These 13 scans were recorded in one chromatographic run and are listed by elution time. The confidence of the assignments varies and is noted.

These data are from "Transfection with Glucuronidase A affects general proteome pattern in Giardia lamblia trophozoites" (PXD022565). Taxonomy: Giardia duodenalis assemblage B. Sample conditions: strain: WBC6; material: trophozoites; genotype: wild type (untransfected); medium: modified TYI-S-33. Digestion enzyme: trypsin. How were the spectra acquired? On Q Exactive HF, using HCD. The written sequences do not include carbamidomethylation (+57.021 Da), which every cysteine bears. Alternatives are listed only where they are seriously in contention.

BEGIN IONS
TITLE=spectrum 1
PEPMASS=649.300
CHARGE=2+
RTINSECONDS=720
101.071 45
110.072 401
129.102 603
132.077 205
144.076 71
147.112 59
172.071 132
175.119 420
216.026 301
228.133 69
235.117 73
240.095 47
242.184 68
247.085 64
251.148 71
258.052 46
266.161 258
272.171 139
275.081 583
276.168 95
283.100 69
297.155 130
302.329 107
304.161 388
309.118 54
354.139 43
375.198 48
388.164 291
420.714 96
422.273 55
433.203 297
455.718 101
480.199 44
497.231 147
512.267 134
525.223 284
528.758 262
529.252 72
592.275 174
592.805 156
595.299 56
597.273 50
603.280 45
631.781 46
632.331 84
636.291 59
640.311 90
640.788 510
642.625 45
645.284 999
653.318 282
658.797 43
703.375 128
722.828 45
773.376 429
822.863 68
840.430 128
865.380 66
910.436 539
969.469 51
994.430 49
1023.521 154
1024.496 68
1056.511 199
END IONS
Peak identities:
- y(1) +R, 175.119
- y(2) +E, 304.161
- y(3) +E, 433.203
- y(5) +PD, 645.284
- y(6) +K, 773.376
- y(7) +H, 910.436
- y(7)++, 455.718
- y(8) +L, 1023.521
- y(8)++, 512.267
- y(9)++ +C, 592.275
- b(2) +NC, 275.081
- b(3) +L, 388.164
- b(4) +H, 525.223
- b(5) +K, 653.318
- b(8) +PDE, 994.430
- b(2)-NH3, 258.052
- b(5)-NH3, 636.291
- a(2), 247.085
- a(4), 497.231
- prec-NH3++, 640.788
- internal LH, 251.148
- internal HK, 266.161
- H immonium, 110.072
Shortlist:
1. NCLHKPDEER	fair, 70%
2. NCIHKPDEER	speculative, 25%

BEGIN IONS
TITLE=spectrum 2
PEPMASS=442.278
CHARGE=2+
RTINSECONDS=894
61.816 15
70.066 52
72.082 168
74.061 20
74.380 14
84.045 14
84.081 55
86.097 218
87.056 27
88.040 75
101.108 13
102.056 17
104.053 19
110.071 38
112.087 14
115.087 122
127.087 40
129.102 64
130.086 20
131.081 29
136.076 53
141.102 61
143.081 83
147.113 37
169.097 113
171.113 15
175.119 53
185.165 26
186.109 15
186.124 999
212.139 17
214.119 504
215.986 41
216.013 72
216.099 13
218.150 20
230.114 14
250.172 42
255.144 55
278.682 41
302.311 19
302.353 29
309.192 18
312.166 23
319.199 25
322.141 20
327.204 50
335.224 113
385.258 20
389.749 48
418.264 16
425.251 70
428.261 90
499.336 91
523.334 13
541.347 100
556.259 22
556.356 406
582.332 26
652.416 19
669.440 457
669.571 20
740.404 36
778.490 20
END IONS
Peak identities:
- y(1) +K, 147.113
- y(4) +PVR, 499.336
- y(4)++, 250.172
- y(5) +G, 556.356
- y(5)++, 278.682
- y(6) +I, 669.440
- y(6)++, 335.224
- b(2) +NV, 214.119
- b(3) +I, 327.204
- y(1)-H2O, 129.102
- y(1)-NH3, 130.086
- y(3)-NH3, 385.258
- y(6)-NH3, 652.416
- b(3)-H2O, 309.192
- a(1), 87.056
- a(2), 186.124
- internal IG, 171.113
- P immonium, 70.066
- V immonium, 72.082
- K-NH3 immonium, 84.081
- L/I immonium, 86.097
- K immonium, 101.108
- R-NH3 immonium, 112.087
Shortlist:
1. NVIGPVRK at M+1	good, 85%
Molecular formula: C39H71N13O10
Intensity explained: 68%
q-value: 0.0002
Residues whose order the peaks leave open: N1-V2, P5-R7

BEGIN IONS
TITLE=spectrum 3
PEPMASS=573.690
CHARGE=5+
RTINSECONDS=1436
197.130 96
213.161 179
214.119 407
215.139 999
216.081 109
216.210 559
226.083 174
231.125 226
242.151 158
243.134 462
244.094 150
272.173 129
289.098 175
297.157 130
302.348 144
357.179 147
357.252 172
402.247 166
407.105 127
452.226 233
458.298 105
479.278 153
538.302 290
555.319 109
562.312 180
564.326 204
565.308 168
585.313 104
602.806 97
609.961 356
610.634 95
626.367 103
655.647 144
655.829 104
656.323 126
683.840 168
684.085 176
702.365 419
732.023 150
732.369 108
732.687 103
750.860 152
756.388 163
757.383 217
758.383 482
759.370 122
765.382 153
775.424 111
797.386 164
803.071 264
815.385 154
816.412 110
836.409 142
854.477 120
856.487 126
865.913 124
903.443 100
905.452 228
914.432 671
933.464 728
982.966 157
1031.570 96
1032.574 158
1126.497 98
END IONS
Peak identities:
- y(3) +NLR, 402.247
- y(4) +Y, 565.308
- y(5) +H, 702.365
- y(9)++, 585.313
- y(12)++ +SED, 750.860
- y(13)++ +E, 815.385
- y(14)++ +T, 865.913
- y(15)++ +P, 914.432
- y(15)+++, 609.961
- y(16)++ +H, 982.966
- y(16)+++, 655.647
- y(18)+++ +TK, 732.023
- y(20)+++ +NV, 803.071
- b(2) +LE, 243.134
- b(3) +N, 357.179
- a(2), 215.139
Shortlist:
1. LENVNVTKHPTESEDRPVDHYNLR at M+2	firm, 98%
Molecular formula: C122H192N38O42
Intensity explained: 35%
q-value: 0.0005
Residues whose order the peaks leave open: L1-E2, N5-V6, T7-K8, S13-D15, R16-D19, N22-R24

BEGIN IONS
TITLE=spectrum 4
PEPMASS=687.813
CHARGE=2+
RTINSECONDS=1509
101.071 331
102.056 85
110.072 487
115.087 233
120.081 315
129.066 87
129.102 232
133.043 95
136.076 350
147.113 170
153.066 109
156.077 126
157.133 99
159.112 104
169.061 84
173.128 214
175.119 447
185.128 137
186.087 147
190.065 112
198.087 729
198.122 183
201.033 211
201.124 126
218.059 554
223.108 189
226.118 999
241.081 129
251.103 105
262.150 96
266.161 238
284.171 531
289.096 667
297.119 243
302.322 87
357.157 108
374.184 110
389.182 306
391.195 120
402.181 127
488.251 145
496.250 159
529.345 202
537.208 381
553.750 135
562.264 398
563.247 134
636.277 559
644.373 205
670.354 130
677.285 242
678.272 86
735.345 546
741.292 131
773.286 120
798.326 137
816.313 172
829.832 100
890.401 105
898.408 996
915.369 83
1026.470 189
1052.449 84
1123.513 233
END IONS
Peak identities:
- y(1) +R, 175.119
- y(4) +SCD, 537.208
- y(5) +V, 636.277
- y(6) +V, 735.345
- y(7) +Y, 898.408
- y(8) +Q, 1026.470
- y(9) +P, 1123.513
- y(9)++, 562.264
- b(2) +YS, 251.103
- y(9)-NH3++, 553.750
- a(2), 223.108
- internal PQY, 389.182
- internal QYV, 391.195
- internal PQYV, 488.251
- Q immonium, 101.071
- C(cam) immonium, 133.043
- Y immonium, 136.076
Shortlist:
1. YSPQYVVSCDR at M+1	firm, 99%
Molecular formula: C59H88N16O20S
Intensity explained: 36%
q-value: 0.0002
Residues whose order the peaks leave open: Y1-S2, S8-D10

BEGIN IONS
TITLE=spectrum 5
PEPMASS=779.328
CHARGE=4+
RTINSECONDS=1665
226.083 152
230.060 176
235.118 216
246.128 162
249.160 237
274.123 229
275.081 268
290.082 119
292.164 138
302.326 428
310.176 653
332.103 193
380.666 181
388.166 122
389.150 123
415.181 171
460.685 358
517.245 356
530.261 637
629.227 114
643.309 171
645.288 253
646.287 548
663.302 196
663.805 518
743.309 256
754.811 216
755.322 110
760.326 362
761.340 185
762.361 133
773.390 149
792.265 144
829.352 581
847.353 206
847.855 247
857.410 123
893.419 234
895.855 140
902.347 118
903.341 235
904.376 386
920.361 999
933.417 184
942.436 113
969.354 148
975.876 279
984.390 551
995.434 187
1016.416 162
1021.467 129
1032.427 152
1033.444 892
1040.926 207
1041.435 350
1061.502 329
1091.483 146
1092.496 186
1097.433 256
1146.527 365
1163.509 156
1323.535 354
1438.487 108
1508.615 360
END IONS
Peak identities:
- y(2) +YK, 310.176
- y(4) +GY, 530.261
- y(5) +D, 645.288
- y(6) +K, 773.390
- y(7) +C, 933.417
- y(9) +ET, 1163.509
- y(10) +C, 1323.535
- y(12) +GQ, 1508.615
- y(12)++, 754.811
- y(14)++ +GQ, 847.353
- y(15)++ +N, 904.376
- y(16)++ +C, 984.390
- y(17)++ +L, 1040.926
- b(4), 517.245
- b(5) +E, 646.287
- b(6) +N, 760.326
- b(6)++, 380.666
- b(7) +C, 920.361
- b(7)++, 460.685
- b(8) +L, 1033.444
- b(9) +L, 1146.527
- y(2)-H2O, 292.164
- y(15)-NH3++, 895.855
- y(16)-NH3++, 975.876
- y(17)-NH3++, 1032.427
- b(6)-NH3, 743.309
- b(7)-H2O, 902.347
- b(7)-NH3, 903.341
- b(8)-NH3, 1016.416
- internal CL-CO, 246.128
- internal CL, 274.123
- internal NC, 275.081
- internal CE, 290.082
- internal CNG, 332.103
- internal NCL, 388.166
- internal CEV, 389.150
- y(14)++ 13C, 847.855
- y(17)++ 13C, 1041.435
Shortlist:
1. KCEVENCLLCNGQGQCETCKDGYYK at M+1	firm, 99%
Molecular formula: C125H197N37O46S5
Intensity explained: 68%
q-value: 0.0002
Residues whose order the peaks leave open: K1-V4, G12-Q13, G14-Q15, E17-T18, G22-Y23, Y24-K25

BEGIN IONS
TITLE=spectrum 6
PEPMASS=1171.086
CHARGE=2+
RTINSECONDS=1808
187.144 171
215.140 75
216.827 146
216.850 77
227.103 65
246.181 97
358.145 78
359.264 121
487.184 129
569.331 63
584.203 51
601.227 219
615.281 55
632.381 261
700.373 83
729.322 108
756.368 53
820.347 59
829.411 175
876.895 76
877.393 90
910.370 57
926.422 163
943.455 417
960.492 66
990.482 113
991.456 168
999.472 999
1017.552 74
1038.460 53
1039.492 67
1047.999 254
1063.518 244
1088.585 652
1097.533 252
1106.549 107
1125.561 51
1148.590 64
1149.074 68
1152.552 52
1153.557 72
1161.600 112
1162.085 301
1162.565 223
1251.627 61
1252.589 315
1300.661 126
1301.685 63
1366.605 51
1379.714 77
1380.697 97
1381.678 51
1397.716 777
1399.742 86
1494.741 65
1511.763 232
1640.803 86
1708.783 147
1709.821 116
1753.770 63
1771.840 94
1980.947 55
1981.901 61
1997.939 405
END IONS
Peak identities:
- y(2) +VK, 246.181
- y(3) +I, 359.264
- y(5) +CI, 632.381
- y(9), 1017.552
- y(10) +A, 1088.585
- y(12) +PD, 1300.661
- y(13) +P, 1397.716
- y(14) +N, 1511.763
- y(15) +E, 1640.803
- y(16) +M, 1771.840
- y(18) +PE, 1997.939
- y(18)++, 999.472
- y(19)++ +K, 1063.518
- b(2) +TL, 215.140
- b(5) +KPE, 569.331
- b(6) +M, 700.373
- b(7) +E, 829.411
- b(8) +N, 943.455
- b(11) +PPD, 1252.589
- b(16), 1708.783
- b(18) +CI, 1981.901
- b(18)++, 991.456
- b(19)++ +I, 1047.999
- b(20)++ +V, 1097.533
- y(13)-H2O, 1379.714
- y(13)-NH3, 1380.697
- y(14)-NH3, 1494.741
- b(8)-NH3, 926.422
- b(19)-NH3++, 1039.492
- a(2), 187.144
- internal PE, 227.103
- internal PEM, 358.145
- internal PEME, 487.184
- internal PEMEN, 601.227
Shortlist:
1. TLKPEMENPPDAGRGDCIIVK at M+1	firm, 99%
Molecular formula: C99H166N28O33S2
Intensity explained: 74%
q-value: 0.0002
Residues whose order the peaks leave open: T1-L2, P4-E5, P10-D11, G13-D16, C17-I18

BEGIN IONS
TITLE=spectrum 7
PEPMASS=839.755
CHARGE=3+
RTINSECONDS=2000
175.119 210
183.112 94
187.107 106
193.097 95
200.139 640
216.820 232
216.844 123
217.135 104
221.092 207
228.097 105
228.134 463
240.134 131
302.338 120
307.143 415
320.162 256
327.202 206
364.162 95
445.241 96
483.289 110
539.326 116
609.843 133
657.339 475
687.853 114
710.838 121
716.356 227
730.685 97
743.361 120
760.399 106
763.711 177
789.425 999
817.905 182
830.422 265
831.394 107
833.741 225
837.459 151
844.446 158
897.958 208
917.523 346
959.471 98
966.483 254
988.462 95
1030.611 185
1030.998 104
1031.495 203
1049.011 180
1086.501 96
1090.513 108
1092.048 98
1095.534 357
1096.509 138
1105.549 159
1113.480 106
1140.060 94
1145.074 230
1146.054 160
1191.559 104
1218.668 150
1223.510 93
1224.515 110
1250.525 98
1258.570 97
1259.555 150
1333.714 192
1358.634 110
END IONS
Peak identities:
- y(2) +CK, 307.143
- y(12)++, 687.853
- y(15)++ +YKE, 897.958
- y(16)++ +H, 966.483
- y(17)++ +E, 1030.998
- y(18)++ +E, 1095.534
- y(18)+++, 730.685
- y(19)++ +V, 1145.074
- y(19)+++, 763.711
- b(2) +NL, 228.134
- b(3) +V, 327.202
- b(18)++, 1049.011
- b(19)++ +L, 1105.549
- y(13)-H2O++, 743.361
- a(2), 200.139
- prec-NH3+++, 833.741
- y(17)++ 13C, 1031.495
Shortlist:
1. NLVEEHYKEHAARPFFAGLCK at M+1	good, 90%
Molecular formula: C114H170N32O31S
Intensity explained: 35%
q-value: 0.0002
Residues whose order the peaks leave open: N1-L2, Y7-E9, H10-G18, C20-K21

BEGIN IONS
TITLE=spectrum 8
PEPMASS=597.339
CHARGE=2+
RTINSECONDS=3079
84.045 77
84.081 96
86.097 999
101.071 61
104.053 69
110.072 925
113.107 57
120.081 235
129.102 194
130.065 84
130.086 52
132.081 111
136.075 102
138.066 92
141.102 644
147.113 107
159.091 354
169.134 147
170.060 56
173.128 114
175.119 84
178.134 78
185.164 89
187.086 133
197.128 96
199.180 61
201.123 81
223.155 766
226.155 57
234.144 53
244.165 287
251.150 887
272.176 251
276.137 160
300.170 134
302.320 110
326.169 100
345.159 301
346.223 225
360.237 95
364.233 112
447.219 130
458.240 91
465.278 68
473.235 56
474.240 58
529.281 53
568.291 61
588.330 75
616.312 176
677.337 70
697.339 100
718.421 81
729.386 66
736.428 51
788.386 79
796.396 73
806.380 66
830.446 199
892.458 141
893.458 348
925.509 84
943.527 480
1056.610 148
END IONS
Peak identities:
- y(1) +K, 147.113
- y(7), 830.446
- y(8) +I, 943.527
- y(9) +I, 1056.610
- b(2) +HI, 251.150
- b(3) +I, 364.233
- y(1)-H2O, 129.102
- y(1)-NH3, 130.086
- y(8)-H2O, 925.509
- b(3)-H2O, 346.223
- a(2), 223.155
- prec-H2O++, 588.330
- internal IS-CO, 173.128
- internal IS, 201.123
- K-NH3 immonium, 84.081
- L/I immonium, 86.097
- H immonium, 110.072
- W immonium, 159.091
Shortlist:
1. HIIAWPISQ[+0.9840]K	tentative, 40%

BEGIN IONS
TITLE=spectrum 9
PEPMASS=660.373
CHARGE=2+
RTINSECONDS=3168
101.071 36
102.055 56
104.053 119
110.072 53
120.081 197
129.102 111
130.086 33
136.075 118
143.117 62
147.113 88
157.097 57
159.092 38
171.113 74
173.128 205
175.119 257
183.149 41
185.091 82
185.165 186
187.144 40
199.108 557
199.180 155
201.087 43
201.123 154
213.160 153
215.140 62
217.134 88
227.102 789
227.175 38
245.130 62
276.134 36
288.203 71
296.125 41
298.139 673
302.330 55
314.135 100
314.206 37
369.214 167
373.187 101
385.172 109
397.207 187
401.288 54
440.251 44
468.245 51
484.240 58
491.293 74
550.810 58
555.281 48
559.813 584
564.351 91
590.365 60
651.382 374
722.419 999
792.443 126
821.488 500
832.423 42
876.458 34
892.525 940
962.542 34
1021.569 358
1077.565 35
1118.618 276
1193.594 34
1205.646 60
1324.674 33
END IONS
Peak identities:
- y(1) +R, 175.119
- y(2) +L, 288.203
- y(3) +L, 401.288
- y(4) +Y, 564.351
- y(5) +S, 651.382
- y(6) +A, 722.419
- y(7) +V, 821.488
- y(8) +A, 892.525
- y(9) +E, 1021.569
- y(10) +P, 1118.618
- y(10)++, 559.813
- y(11) +S, 1205.646
- b(2) +IS, 201.123
- y(10)-H2O++, 550.810
- a(2), 173.128
- internal AV-CO, 143.117
- internal SP-CO, 157.097
- internal AV, 171.113
- internal SP, 185.091
- internal PE-CO, 199.108
- internal LL-CO, 199.180
- internal EA, 201.087
- internal PE, 227.102
- internal LL, 227.175
- internal SPE-H2O, 296.125
- internal PEA, 298.139
- internal SPE, 314.135
- internal SPEA, 385.172
- internal PEAV, 397.207
- internal PEAVA, 468.245
- internal PEAVAS, 555.281
- E immonium, 102.055
- Y immonium, 136.075
Shortlist:
1. ISPEAVASYLLR at M+1	firm, 99%
Molecular formula: C60H99N15O18
Intensity explained: 78%
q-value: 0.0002
Residues whose order the peaks leave open: none

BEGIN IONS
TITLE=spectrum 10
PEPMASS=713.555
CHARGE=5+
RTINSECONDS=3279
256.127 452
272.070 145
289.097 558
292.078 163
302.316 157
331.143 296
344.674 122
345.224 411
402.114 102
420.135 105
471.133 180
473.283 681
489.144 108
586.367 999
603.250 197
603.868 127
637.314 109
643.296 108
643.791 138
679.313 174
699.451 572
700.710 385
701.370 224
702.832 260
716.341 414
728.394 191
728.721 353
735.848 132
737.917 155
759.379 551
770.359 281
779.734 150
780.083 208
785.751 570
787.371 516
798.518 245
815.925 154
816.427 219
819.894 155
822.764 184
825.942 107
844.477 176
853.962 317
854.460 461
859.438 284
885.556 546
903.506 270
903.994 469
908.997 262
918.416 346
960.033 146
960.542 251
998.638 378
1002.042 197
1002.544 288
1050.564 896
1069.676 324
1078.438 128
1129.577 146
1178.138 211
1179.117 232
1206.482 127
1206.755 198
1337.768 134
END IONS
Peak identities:
- y(3) +GLR, 345.224
- y(4) +Q, 473.283
- y(5) +L, 586.367
- y(6) +I, 699.451
- y(7) +V, 798.518
- y(8) +S, 885.556
- y(9) +L, 998.638
- y(10) +A, 1069.676
- y(11)++ +H, 603.868
- y(12) +M, 1337.768
- y(13)++ +H, 737.917
- y(15)++ +NV, 844.477
- y(16)++ +E, 908.997
- y(17)++ +W, 1002.042
- y(18)++ +P, 1050.564
- y(18)+++, 700.710
- y(20)++ +GT, 1129.577
- y(21)++ +P, 1178.138
- y(21)+++, 785.751
- b(5), 603.250
- b(6) +I, 716.341
- b(7) +A, 787.371
- b(8) +M, 918.416
- b(9) +C, 1078.438
- b(7)-NH3, 770.359
- a(7), 759.379
- internal PGT, 256.127
- internal CQ, 289.097
- internal MC, 292.078
- internal MCQ, 420.135
- y(17)++ 13C, 1002.544
Shortlist:
1. ANKECIAMCQPGTPWENVHMHALSVILQGLR at M+3	firm, 98%
Molecular formula: C153H246N46O44S4
Intensity explained: 63%
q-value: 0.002
Residues whose order the peaks leave open: A1-C5, G12-T13, N17-V18, G29-R31

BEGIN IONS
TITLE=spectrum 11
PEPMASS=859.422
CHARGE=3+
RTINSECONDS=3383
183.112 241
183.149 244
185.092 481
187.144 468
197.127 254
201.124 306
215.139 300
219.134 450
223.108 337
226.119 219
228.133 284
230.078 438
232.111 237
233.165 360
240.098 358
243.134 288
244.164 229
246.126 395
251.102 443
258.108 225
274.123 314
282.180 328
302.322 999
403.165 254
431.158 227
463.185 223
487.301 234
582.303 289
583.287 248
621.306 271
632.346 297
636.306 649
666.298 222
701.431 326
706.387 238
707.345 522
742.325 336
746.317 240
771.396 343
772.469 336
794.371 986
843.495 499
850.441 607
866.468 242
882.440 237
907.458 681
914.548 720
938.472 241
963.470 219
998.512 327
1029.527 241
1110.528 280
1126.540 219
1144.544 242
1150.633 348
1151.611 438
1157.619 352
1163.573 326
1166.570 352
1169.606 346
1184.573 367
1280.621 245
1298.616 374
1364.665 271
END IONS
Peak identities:
- y(3)++ +FER, 226.119
- y(5) +GQ, 636.306
- y(6) +A, 707.345
- y(7) +S, 794.371
- y(8) +I, 907.458
- y(11) +EML, 1280.621
- b(10), 938.472
- b(2)-NH3, 240.098
Shortlist:
1. QQPGSQGALATGSIEMLISAGQFER	good, 90%
Molecular formula: C109H178N32O38S
Intensity explained: 17%
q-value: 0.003
Residues whose order the peaks leave open: Q1-A10, T11-I14, E15-L17, G21-Q22, F23-R25

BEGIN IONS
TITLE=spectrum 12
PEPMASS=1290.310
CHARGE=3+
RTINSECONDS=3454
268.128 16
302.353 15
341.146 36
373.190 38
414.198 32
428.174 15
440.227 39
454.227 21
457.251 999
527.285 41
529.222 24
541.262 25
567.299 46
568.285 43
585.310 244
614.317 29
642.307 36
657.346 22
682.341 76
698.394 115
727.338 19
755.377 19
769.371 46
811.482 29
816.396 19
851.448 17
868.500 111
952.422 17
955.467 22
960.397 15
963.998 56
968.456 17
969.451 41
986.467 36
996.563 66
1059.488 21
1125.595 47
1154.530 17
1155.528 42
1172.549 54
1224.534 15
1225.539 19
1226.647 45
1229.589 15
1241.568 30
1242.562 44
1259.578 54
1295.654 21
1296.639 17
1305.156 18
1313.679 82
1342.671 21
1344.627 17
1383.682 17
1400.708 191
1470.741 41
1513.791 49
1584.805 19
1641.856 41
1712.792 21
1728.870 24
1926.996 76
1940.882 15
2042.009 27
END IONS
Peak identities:
- y(4), 457.251
- y(5) +Q, 585.310
- y(6) +L, 698.394
- y(7) +L, 811.482
- y(8) +G, 868.500
- y(9) +Q, 996.563
- y(10) +E, 1125.595
- y(11) +T, 1226.647
- y(12) +S, 1313.679
- y(13) +S, 1400.708
- y(14) +I, 1513.791
- y(16) +GA, 1641.856
- y(17) +S, 1728.870
- y(19) +PT, 1926.996
- y(19)++, 963.998
- y(20) +D, 2042.009
- b(3) +VIC, 373.190
- b(6) +LGN, 657.346
- b(10), 986.467
- b(11) +W, 1172.549
- b(12) +S, 1259.578
- b(16), 1712.792
- y(4)-NH3, 440.227
- y(5)-NH3, 568.285
- y(12)-H2O, 1295.654
- y(12)-NH3, 1296.639
- y(13)-NH3, 1383.682
- b(7)-NH3, 727.338
- b(10)-H2O, 968.456
- b(10)-NH3, 969.451
- b(11)-H2O, 1154.530
- b(11)-NH3, 1155.528
- b(12)-H2O, 1241.568
- b(12)-NH3, 1242.562
- internal PEN, 341.146
- internal PTSGA, 414.198
- internal SPEN, 428.174
- internal PENI, 454.227
- internal PTSGAI, 527.285
- internal PENILD, 682.341
Shortlist:
1. VICLGNSNGAWSPENILDPTSGAISSTEQGLLQPGQR at M+2	good, 90%
2. VICLGNSNGAWSPEN[+0.9840]ILDPTSGAISSTEQGLLQPGQR at M+1	speculative, 5%
Molecular formula: C164H264N48O58S
Intensity explained: 85%
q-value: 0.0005
Residues whose order the peaks leave open: V1-C3, L4-N6, S7-A10, P13-I16, P19-T20, G22-A23, P34-R37

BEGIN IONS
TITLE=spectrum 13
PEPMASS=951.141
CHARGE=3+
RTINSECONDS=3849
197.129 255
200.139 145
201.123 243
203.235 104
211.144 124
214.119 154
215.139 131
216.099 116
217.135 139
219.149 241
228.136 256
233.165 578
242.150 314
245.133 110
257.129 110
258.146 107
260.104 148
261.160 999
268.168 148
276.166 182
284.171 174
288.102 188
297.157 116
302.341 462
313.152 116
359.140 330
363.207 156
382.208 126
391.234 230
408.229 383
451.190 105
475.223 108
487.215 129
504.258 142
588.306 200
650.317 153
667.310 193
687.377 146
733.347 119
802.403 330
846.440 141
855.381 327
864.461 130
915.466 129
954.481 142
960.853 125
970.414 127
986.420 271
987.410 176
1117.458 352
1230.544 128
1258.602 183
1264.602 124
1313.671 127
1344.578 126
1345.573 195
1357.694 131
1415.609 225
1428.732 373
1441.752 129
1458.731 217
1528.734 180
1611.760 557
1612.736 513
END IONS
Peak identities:
- y(4), 475.223
- y(5) +I, 588.306
- y(6) +V, 687.377
- y(7) +D, 802.403
- y(12), 1357.694
- y(13) +T, 1458.731
- b(6), 650.317
- b(8) +TI, 864.461
- b(8)-H2O, 846.440
Shortlist:
1. IHNADVTIQDAN[+0.9840]VTVDDLIDVIEGNR at M+1	fair, 75%
2. IHNADVTIQ[+0.9840]DANVTVDDLIDVIEGNR at M+1	speculative, 10%
Likely also present: LFFVNLSNTTTPVANIMMGMYGYHK (3+), giving b(2) 261.160, y(2) 284.171, b(3) 408.229, y(7) 855.381, y(8) 986.420, y(9) 1117.458, y(10) 1230.544, y(11) 1344.578